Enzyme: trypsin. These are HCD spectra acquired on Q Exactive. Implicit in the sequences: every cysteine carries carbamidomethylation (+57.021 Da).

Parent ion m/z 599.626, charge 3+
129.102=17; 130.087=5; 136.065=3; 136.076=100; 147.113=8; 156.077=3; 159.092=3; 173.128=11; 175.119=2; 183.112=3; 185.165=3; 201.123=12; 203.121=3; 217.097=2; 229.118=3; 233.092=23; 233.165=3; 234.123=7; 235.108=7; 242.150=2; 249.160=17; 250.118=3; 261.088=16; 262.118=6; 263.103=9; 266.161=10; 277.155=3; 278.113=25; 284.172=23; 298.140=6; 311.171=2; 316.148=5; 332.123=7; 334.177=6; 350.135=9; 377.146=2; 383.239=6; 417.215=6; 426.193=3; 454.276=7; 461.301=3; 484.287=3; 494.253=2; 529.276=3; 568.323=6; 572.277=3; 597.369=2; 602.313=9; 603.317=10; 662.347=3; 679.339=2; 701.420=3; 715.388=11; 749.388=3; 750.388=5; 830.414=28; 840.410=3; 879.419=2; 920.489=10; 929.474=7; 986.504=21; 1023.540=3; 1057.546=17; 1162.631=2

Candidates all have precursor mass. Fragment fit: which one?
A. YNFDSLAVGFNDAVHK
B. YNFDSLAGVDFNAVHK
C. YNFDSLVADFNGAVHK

Selected: B, YNFDSLAGVDFNAVHK. Matched fragment ions of the b and y series: 9 for A, 12 for B and 7 for C.

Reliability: 99%
Peaks accounted for: 136.076 Y immonium, 830.414 y7, 278.113 b2, 284.172 y2, 986.504 y9, 129.102 y1-H2O, 1057.546 y10, 261.088 b2-NH3, 201.123 internal SL, 715.388 y6, 173.128 internal SL-CO, 266.161 y2-H2O, 350.135 internal FDS, 263.103 internal FD, 147.113 y1, 235.108 internal FD-CO, 234.123 internal NF-CO, 454.276 y4, 929.474 y8, 332.123 internal FDS-H2O, 383.239 y3, 262.118 internal NF, 568.323 y5, 298.140 internal DSL-H2O, 130.087 y1-NH3, 316.148 internal DSL, 250.118 a2, 529.276 y10 2+, 183.112 internal SL-H2O, 377.146 internal NFD, 242.150 internal LAG